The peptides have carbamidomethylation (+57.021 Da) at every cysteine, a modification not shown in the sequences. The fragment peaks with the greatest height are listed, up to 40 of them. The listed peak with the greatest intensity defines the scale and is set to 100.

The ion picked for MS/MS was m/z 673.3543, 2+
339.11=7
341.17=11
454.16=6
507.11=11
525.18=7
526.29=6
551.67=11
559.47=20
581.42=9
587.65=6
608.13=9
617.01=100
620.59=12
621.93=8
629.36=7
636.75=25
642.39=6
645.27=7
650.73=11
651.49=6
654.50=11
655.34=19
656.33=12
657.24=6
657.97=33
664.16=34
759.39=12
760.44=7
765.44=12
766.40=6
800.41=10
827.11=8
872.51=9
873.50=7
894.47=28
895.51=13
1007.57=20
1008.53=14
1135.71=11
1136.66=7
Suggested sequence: LPQIEEENVFK
Conf.: high, 99%
Modifications: none | Chemical formula: C61H96N14O20 | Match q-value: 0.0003 | Order not fixed by the main ion series: E6-K11
Fragment annotation: {"765.44": "y6", "894.47": "y7", "1007.57": "y8", "1135.71": "y9", "617.01": "y10²⁺", "339.11": "b3", "581.42": "b5", "559.47": "y9-H2O²⁺", "664.16": "prec-H2O²⁺", "766.40": "y6 M+1", "895.51": "y7 M+1", "1008.53": "y8 M+1", "1136.66": "y9 M+1"}

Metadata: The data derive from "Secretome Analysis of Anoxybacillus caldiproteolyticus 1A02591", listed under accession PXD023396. The sample under study is from Thermaerobacillus caldiproteolyticus. Sample conditions: strain: 1A02591; material: culture supernatant (secretome); medium: casein medium (0.3% casein, 0.2% yeast extract, artificial seawater, pH 7.5); time: 12 h growth at 55°C; extract: TCA/acetone precipitated proteins, trypsin digest; genome: JAEILW000000000. Cleavage enzyme: trypsin. Acquisition: CID on LTQ Orbitrap Elite. MS2 resolution: low (0.5 m/z tolerance).